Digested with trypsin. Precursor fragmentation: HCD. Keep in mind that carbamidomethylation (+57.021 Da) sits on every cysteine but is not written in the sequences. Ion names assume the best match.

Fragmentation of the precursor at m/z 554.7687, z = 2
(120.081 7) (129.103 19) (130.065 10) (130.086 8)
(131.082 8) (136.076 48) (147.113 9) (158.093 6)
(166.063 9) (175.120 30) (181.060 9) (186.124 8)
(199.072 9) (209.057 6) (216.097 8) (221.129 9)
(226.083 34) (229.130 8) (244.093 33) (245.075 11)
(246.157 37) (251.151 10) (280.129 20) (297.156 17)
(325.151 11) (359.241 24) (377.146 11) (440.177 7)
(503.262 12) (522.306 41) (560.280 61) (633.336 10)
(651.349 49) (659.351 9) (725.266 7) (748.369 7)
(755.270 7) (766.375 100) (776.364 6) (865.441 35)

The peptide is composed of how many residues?
9 residues long.

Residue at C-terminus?
The residue is arginine (R).

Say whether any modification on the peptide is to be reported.
No modification to report.

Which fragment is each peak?
136.076 → imm. Y
158.093 → y1-NH3
175.120 → y1
216.097 → a2
226.083 → b2-H2O
229.130 → y2-NH3
244.093 → b2
245.075 → internal-DE
246.157 → y2
325.151 → b3-H2O
359.241 → y3
440.177 → b4-H2O
522.306 → y4
633.336 → y5-H2O
651.349 → y5
748.369 → y6-H2O
766.375 → y6
865.441 → y7

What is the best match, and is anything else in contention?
{"ENVDEYLAR": "high, 99%"}

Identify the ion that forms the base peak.
You are looking at y6 at m/z 766.375, which corresponds to the last 6 residues (DEYLAR), charge 1+.

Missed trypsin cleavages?
It has none.

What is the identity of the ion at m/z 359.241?
For m/z 359.241, the assignment is y3: the last 3 residues (LAR), charge 1+.

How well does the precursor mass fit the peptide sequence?
The computed m/z is 554.7671; the error is therefore +2.9 ppm.